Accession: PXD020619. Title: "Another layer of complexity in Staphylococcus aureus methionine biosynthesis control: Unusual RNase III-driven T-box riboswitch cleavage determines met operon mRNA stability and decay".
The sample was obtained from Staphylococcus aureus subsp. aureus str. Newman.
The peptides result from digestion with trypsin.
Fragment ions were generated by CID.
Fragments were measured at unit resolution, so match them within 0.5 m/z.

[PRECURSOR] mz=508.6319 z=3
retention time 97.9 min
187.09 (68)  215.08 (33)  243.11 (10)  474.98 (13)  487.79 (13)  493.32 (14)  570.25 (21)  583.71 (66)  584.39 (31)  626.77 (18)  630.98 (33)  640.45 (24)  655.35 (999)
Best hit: TIGIDK(+8.01)INFYVPK(+8.01) (40%); alternatively TLGIDK(+8.01)INFYVPK(+8.01) (40%)
Leucine and isoleucine cannot be told apart here.
Observed mass: 1522.874 Da
Peak annotations for the first candidate: 655.35 y11++; 187.09 a2; 215.08 b2; 570.25 y9++